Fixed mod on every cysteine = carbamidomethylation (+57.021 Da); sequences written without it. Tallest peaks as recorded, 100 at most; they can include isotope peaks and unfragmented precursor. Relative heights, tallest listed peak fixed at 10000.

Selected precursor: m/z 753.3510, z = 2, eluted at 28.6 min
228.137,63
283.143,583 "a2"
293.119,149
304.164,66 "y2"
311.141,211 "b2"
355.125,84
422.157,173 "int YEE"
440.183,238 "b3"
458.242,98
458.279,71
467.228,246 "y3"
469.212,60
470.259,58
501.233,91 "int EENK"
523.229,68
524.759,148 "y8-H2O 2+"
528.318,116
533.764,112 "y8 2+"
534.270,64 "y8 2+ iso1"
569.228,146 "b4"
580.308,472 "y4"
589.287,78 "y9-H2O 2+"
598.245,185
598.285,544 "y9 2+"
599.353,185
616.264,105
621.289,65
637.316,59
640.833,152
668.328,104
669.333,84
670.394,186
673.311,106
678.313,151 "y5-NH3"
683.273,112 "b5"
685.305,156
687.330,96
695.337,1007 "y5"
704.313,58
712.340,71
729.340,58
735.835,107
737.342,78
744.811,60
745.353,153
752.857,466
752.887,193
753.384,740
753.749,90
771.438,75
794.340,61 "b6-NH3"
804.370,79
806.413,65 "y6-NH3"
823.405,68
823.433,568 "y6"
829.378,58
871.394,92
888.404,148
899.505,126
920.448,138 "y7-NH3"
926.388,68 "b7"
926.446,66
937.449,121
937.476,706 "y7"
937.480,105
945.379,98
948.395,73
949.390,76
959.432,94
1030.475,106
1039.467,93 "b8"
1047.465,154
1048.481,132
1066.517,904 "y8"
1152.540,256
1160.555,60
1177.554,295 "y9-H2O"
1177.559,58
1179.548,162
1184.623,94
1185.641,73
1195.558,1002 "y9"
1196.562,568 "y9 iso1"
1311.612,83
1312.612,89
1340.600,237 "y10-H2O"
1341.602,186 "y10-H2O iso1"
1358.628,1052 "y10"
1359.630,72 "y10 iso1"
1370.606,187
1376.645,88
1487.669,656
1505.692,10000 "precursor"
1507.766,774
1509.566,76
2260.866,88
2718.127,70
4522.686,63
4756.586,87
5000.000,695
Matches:
1. FYEENKDLYER: high, 99%
Calculated mass: 1504.6834 Da
Share of listed intensity explained: 68%
Bond coverage: 9 of 10
Source protein: Uncharacterized protein (EDS130_LOCUS12563, A0A815UZ03)
Location: 252-262
Observed mass: 1504.687 Da

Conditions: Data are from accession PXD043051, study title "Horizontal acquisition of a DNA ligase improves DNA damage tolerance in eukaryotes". The analysed material came from Adineta vaga. Recorded for this sample: material: whole animal soluble protein extract. Protein digestion was performed with trypsin. Instrument for these spectra: timsTOF Pro.